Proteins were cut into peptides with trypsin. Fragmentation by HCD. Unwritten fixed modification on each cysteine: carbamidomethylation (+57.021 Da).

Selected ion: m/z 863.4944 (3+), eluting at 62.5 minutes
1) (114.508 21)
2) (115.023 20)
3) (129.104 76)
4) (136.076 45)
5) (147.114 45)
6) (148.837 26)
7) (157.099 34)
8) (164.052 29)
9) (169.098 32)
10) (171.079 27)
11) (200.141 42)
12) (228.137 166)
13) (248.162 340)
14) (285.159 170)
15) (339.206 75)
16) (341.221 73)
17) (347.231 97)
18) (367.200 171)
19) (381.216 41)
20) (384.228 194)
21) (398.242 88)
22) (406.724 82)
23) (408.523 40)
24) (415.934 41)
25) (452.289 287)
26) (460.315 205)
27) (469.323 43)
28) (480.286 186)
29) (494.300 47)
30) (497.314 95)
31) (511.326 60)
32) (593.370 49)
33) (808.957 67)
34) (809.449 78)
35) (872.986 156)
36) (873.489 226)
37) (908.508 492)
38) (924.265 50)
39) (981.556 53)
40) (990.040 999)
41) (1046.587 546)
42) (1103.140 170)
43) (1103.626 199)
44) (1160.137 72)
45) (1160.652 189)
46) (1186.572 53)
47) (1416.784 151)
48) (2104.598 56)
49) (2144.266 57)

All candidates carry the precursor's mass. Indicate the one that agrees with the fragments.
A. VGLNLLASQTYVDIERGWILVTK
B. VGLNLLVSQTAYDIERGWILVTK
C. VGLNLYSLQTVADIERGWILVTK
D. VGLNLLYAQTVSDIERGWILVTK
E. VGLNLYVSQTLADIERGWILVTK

D: VGLNLLYAQTVSDIERGWILVTK. Matching b and y ions: 11 for A, 10 for B, 9 for C, 14 for D and 9 for E.

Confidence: 99%
Identified fragments: 129.104 a(2), 136.076 imm Y, 147.114 y(1), 157.099 b(2), 200.141 internal LN-CO, 228.137 internal LN, 248.162 y(2), 285.159 internal GLN, 341.221 internal LNL, 347.231 y(3), 367.200 b(4)-NH3, 384.228 b(4), 398.242 internal GLNL, 460.315 y(4), 480.286 b(5)-NH3, 497.314 b(5), 593.370 b(6)-NH3, 808.957 y(14) 2+, 872.986 y(15) 2+, 873.489 y(15) 2+ iso1, 908.508 y(16) 2+, 990.040 y(17) 2+, 1046.587 y(18) 2+, 1103.140 y(19) 2+, 1160.137 y(20) 2+, 1416.784 y(12)